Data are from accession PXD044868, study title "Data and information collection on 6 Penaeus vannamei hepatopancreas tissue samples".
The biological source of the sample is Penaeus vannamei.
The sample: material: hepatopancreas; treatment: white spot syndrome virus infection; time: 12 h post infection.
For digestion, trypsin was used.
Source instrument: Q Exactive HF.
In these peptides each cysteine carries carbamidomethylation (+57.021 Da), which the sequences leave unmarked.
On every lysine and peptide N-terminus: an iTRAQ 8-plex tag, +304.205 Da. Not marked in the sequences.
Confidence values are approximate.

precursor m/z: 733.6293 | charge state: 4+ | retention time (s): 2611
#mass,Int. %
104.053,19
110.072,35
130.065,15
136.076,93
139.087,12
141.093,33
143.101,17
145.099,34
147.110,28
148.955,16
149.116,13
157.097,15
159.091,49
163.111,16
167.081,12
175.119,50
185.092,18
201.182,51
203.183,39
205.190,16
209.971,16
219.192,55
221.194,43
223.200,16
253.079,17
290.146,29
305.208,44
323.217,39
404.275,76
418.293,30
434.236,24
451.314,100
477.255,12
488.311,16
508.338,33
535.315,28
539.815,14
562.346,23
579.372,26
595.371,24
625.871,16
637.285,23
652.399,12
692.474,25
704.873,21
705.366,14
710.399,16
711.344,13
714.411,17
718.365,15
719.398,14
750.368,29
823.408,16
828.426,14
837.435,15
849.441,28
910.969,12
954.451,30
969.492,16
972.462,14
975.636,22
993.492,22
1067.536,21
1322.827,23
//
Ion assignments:
* 451.31 = y1 +K
* 579.37 = y2 +Q
* 488.31 = y6++
* 477.26 = b2 +GD
* 637.29 = b3 +C
* 750.37 = b4 +I
* 849.44 = b5 +V
* 993.49 = b7 +SG
* 562.35 = y2-NH3
* 159.09 = immonium W
* 305.21 = whole tag
Candidate: GDCIVSGWGTTSEGGSTPSVLQK (probable)
Modifications: only the fixed ones | Formula: C111[13C]14H203N33[15N]2O43S | Calculated mass: 2930.4905 Da | Precursor mass error: -0.8 ppm | Cleavages seen: 8 of 22 | Precursor neutral mass: 2930.488 Da | Peptide ends: one end was not made by the enzyme